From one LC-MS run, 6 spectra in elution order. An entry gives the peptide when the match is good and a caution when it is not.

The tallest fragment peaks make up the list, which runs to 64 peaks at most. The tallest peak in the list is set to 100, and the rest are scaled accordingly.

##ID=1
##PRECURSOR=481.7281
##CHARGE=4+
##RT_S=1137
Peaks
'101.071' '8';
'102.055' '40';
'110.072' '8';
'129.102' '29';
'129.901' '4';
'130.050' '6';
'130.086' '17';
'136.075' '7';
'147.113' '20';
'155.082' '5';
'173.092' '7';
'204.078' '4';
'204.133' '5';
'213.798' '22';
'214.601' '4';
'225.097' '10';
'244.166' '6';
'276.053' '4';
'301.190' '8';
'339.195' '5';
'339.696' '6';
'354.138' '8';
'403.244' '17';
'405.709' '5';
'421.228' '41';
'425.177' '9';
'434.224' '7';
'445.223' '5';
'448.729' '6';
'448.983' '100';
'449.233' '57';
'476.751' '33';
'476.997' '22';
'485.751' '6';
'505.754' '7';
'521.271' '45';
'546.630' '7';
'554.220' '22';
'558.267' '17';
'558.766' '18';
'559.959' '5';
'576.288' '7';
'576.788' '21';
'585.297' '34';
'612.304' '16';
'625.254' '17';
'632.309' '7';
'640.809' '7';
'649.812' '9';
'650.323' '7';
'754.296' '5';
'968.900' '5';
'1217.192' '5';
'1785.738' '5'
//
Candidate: SHEAEAEQAEPRSAEGPK with an M+1 precursor, probability 99%
Neutral mass: 1922.883 Da (M+1 peak)
Peaks accounted for:
101.071,Imm-Q
102.055,Imm-E
110.072,Imm-H
129.102,y1-H2O
130.086,y1-NH3
147.113,y1
155.082,int. GP
225.097,b2
244.166,y2
301.190,y3
354.138,b3
421.228,y8(2+)
425.177,b4
476.751,y9-H2O(2+)
485.751,y9(2+)
521.271,y10(2+)
554.220,b5
576.288,y11-H2O(2+)
576.788,y11-NH3(2+)
585.297,y11(2+)
625.254,b6
640.809,y12-H2O(2+)
649.812,y12(2+)
754.296,b7

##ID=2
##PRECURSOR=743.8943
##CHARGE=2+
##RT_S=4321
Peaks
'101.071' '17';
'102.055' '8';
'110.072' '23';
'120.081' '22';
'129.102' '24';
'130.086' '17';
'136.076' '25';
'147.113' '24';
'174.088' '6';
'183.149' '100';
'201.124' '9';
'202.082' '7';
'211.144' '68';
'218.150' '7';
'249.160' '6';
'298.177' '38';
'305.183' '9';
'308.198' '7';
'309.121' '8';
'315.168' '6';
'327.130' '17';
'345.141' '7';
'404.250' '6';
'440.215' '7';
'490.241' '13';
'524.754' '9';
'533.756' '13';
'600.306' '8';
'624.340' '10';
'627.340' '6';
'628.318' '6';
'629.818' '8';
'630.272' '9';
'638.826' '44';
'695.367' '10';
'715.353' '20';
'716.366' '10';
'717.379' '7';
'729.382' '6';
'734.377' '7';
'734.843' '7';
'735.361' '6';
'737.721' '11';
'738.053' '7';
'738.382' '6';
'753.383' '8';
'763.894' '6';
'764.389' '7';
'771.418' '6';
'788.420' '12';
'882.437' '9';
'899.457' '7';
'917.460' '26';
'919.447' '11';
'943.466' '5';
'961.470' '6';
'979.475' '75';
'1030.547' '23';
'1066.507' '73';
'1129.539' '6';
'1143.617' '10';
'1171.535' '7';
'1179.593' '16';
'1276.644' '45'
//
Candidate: PLPLSPEEGYVSAK, probability 99%
Error: +1.7 ppm | Neutral mass: 1485.774 Da
Peaks accounted for:
102.055,Imm-E
129.102,y1-H2O
130.086,y1-NH3
136.076,Imm-Y
147.113,y1
183.149,a2
201.124,y2-NH3
211.144,b2
218.150,y2
298.177,int. PLS
305.183,y3
308.198,b3
404.250,y4
490.241,y9(2+)
524.754,y10-H2O(2+)
533.756,y10(2+)
624.340,y6
629.818,y12-H2O(2+)
638.826,y12(2+)
695.367,y13(2+)
735.361,y7-H2O
753.383,y7
961.470,y9-H2O
979.475,y9
1066.507,y10
1179.593,y11
1276.644,y12

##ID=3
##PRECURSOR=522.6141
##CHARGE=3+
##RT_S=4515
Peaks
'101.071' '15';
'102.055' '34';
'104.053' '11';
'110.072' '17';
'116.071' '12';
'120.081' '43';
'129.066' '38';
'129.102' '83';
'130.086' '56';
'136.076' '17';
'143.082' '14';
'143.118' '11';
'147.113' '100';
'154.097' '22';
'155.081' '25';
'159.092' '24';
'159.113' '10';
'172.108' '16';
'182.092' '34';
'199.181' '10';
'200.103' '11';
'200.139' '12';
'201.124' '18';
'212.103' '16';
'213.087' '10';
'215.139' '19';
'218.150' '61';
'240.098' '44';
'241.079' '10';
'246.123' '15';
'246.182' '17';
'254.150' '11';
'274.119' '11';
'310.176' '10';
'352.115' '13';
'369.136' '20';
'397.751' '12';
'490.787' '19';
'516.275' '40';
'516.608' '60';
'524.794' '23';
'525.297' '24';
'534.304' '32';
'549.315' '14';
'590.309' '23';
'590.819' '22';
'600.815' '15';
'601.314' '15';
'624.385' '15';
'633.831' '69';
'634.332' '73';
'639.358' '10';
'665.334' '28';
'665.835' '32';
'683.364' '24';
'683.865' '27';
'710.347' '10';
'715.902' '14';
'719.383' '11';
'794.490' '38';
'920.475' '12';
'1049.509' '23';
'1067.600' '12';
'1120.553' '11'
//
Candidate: QAVSMFVRAVEEAK with an M+1 precursor, probability 90%
Neutral mass: 1564.820 Da (M+1 peak)
Peaks accounted for:
101.071,a1
102.055,Imm-E
104.053,Imm-M
120.081,Imm-F
129.102,y1-H2O
130.086,y1-NH3
147.113,y1
172.108,a2
182.092,b2-H2O
200.103,b2
200.139,y2-H2O
201.124,y2-NH3
218.150,y2
516.275,precursor-H2O(3+)
516.608,precursor-H2O(3+) 13C
524.794,y9(2+)
525.297,y9(2+) 13C
590.309,y10(2+)
600.815,b11-H2O(2+)
601.314,b11-H2O(2+) 13C
633.831,y11(2+)
634.332,y11(2+) 13C
665.334,b12-H2O(2+)
665.835,b12-H2O(2+) 13C
683.364,y12(2+)
683.865,y12(2+) 13C

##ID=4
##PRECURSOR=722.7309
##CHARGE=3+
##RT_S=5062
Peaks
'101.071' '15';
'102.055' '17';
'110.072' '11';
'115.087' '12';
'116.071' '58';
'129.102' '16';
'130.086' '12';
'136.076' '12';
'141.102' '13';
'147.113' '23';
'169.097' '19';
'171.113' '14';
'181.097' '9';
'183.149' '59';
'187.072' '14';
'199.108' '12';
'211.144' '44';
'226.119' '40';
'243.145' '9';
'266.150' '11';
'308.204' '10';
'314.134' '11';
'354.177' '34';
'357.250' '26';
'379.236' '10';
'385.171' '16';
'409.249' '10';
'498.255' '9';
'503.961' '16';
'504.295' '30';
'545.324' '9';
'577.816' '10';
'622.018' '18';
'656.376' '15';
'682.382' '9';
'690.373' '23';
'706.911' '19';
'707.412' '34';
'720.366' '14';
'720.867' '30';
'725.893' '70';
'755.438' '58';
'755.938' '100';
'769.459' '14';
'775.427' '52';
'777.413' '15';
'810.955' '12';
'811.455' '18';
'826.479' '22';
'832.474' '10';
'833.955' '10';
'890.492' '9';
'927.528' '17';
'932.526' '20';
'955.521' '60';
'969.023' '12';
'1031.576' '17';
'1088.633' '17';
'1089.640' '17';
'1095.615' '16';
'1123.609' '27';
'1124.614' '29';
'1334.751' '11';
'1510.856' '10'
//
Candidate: AVHTGTAIRQSSGLAVIASDLP with an M+2 precursor, probability 60%
Neutral mass: 2165.171 Da (M+2 peak)
Peaks accounted for:
101.071,Imm-Q
110.072,Imm-H
116.071,y1
171.113,b2
211.144,y2-H2O
690.373,b14(2+)
725.893,b15(2+)
775.427,b16(2+)
890.492,b9-NH3

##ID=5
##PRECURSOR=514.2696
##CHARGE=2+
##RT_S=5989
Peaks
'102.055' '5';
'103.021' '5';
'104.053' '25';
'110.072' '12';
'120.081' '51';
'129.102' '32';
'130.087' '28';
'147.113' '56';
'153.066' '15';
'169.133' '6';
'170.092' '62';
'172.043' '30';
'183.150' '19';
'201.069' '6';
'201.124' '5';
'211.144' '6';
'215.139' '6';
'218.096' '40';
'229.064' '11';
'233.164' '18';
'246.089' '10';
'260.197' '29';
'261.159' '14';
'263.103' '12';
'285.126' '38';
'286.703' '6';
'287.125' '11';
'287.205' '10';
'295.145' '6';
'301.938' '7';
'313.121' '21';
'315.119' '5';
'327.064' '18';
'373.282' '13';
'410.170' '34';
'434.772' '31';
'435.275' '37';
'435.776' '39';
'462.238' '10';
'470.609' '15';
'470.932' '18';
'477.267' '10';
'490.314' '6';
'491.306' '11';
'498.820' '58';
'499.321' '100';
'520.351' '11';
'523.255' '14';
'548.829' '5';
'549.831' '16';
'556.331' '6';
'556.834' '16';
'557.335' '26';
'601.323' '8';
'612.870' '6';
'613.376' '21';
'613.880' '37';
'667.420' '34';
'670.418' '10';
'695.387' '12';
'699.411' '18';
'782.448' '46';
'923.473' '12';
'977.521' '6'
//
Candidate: NMDFFLLK, probability 99%
Error: +3.7 ppm | Neutral mass: 1026.525 Da | Termini: one end was not made by the enzyme
Peaks accounted for:
104.053,Imm-M
120.081,Imm-F
129.102,y1-H2O
130.087,y1-NH3
147.113,y1
218.096,a2
229.064,b2-NH3
246.089,b2
260.197,y2
373.282,y3
410.170,int. DFF
520.351,y4
523.255,int. DFFL
667.420,y5
782.448,y6

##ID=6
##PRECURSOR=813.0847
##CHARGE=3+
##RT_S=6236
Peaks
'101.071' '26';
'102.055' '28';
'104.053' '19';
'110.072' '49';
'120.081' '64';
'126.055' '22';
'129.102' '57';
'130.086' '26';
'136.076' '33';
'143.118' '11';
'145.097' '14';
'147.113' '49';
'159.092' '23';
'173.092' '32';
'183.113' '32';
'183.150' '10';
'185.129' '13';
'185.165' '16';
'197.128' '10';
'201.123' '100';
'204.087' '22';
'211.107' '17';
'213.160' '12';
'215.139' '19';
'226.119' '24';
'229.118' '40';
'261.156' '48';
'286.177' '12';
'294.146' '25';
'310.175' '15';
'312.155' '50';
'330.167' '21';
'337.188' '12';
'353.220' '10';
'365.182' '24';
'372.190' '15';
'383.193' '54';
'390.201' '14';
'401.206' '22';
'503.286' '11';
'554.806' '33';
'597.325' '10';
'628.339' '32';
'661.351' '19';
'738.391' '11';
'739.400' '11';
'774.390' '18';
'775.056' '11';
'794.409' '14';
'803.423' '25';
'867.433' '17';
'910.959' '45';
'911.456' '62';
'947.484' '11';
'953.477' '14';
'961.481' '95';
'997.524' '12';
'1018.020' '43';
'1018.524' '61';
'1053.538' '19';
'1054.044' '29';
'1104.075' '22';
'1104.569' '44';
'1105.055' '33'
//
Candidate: EVTALTSQMDMLRAQVSALENK with an M+2 precursor, probability 99%
Neutral mass: 2436.232 Da (M+2 peak)
Peaks accounted for:
101.071,Imm-Q
102.055,a1
104.053,Imm-M
129.102,y1-H2O
130.086,y1-NH3
145.097,int. TA-CO
147.113,y1
173.092,int. TA
185.129,int. AL
197.128,int. LT-H2O
201.123,a2
211.107,b2-H2O
215.139,int. LT
229.118,b2
261.156,y2
286.177,int. TAL
312.155,b3-H2O
330.167,b3
372.190,y3-H2O
383.193,b4-H2O
390.201,y3
401.206,b4
503.286,y4
597.325,b6-H2O
661.351,y6
774.390,b14(2+)
794.409,y14-H2O(2+)
803.423,y14(2+)
867.433,y15(2+)
910.959,y16(2+)
911.456,y16(2+) 13C
961.481,b9
1018.020,y18(2+)
1018.524,y18(2+) 13C
1053.538,y19(2+)
1054.044,y19(2+) 13C
1104.075,y20(2+)
1104.569,y20(2+) 13C

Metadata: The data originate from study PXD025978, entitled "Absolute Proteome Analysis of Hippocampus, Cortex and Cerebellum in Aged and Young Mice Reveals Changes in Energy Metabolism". The sample was prepared from Mus musculus. Brain regions lysed in SDS; MED FASP digestion with LysC then trypsin without cysteine alkylation; LC-MS/MS on Q Exactive HF; MaxQuant analysis with total protein approach quantification. The proteins were cleaved with trypsin. The measurements used Q Exactive HF as the mass spectrometer and HCD for fragmentation.